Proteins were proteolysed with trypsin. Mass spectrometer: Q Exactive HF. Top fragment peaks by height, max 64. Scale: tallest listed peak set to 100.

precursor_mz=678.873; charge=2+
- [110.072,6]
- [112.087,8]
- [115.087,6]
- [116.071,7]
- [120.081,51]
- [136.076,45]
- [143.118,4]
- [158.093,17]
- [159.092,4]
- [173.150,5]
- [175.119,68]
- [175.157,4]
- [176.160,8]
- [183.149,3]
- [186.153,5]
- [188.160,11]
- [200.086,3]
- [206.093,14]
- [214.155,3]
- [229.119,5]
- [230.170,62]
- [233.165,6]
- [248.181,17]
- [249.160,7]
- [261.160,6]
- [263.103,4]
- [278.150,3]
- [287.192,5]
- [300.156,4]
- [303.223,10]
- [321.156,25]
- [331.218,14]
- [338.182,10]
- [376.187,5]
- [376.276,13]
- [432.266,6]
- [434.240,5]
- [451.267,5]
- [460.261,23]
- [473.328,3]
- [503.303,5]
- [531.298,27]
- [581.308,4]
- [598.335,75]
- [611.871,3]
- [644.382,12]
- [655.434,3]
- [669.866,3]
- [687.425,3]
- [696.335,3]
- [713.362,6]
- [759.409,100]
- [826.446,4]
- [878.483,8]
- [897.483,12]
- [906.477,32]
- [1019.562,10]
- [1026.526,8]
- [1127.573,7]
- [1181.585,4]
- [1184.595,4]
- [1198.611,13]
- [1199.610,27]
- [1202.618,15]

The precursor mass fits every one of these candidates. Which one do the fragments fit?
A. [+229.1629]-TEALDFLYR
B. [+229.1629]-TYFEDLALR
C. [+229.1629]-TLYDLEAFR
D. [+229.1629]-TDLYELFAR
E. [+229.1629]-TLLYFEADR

A: [+229.1629]-TEALDFLYR. Matching b and y ions: 15 for A, 3 for B, 3 for C, 3 for D and 3 for E.

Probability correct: 99%
Fragment matches: imm. R-NH3 (112.087); imm. F (120.081); imm. Y (136.076); y1-NH3 (158.093); y1 (175.119); internal LD (229.119); tag ion (230.170); internal FL-CO (233.165); internal FL (261.160); internal DF (263.103); internal ALD (300.156); a1 (303.223); y2-NH3 (321.156); b1 (331.218); y2 (338.182); internal LDF (376.187); a2 (432.266); y3-NH3 (434.240); y3 (451.267); b2 (460.261); a3 (503.303); b3 (531.298); y4-NH3 (581.308); y4 (598.335); b4 (644.382); p-H2O++ (669.866); y5-NH3 (696.335); y5 (713.362); b5 (759.409); y6 (826.446); a6 (878.483); y7 (897.483); b6 (906.477); b7 (1019.562); y8 (1026.526)